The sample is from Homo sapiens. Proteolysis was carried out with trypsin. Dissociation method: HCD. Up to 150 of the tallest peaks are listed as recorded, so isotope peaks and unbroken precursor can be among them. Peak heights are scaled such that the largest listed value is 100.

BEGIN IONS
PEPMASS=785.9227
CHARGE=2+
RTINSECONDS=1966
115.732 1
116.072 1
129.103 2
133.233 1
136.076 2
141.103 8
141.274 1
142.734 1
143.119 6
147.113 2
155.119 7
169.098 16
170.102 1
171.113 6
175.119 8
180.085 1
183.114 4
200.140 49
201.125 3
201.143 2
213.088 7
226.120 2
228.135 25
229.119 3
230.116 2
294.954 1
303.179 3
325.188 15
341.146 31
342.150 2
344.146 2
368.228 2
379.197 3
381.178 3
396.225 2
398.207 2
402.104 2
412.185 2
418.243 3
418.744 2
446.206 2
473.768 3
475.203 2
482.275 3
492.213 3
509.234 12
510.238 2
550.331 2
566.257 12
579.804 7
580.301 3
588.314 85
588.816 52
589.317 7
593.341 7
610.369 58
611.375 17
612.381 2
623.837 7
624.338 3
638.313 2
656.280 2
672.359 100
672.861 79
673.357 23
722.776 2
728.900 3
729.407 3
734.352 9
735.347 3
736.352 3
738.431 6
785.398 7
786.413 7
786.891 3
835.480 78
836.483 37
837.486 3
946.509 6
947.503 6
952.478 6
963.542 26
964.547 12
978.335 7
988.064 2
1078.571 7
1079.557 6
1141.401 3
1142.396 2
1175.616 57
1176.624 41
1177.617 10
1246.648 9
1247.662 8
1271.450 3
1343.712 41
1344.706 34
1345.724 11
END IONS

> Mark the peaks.
y12^2+ 672.36
y10^2+ 588.31
y12^2+ isotope 672.86
y7 835.48
y5 610.37
y10 1175.62
y10^2+ isotope 588.82
a2 200.14
y12 1343.71
y10 isotope 1176.62
y7 isotope 836.48
y12 isotope 1344.71
int PDQ 341.15
y8 963.54
b2 228.14
y12^2+ 2nd isotope 673.36
y5 isotope 611.38
int PA 169.10
b3 325.19
int PAPDQ 509.23
y8 isotope 964.55
int PDQPQ 566.26
y10 2nd isotope 1177.62
y11 1246.65
int PA-28 141.10
y11 isotope 1247.66
y1 175.12
y10-17^2+ 579.80
y10^2+ 2nd isotope 589.32
y5-17 593.34
y9 1078.57
int PD 213.09
y11^2+ 623.84
y8-17 946.51
y6 738.43
y7^2+ 418.24
int PAPD 381.18
y11^2+ isotope 624.34
y10-17^2+ isotope 580.30
y7 2nd isotope 837.49
y13^2+ isotope 729.41
b4-17 379.20
y2 303.18
y8^2+ 482.28
y13^2+ 728.90
a2 isotope 201.14
b4 396.23
int APDQ 412.19
int PAPDQ isotope 510.24
a4 368.23
y5 2nd isotope 612.38
y7^2+ isotope 418.74
int PDQ isotope 342.15
int QP 226.12
int PA isotope 170.10

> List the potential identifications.
NLPAPDQPQPPLQR (almost certain)

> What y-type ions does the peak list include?
y1, y2, y5, y6, y7, y8, y9, y10, y11, y12 and y13.

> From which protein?
Carbohydrate sulfotransferase 8 (CHST8, Q9H2A9), residues 88 to 101.

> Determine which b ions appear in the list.
b2, b3 and b4.

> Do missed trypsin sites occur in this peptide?
None.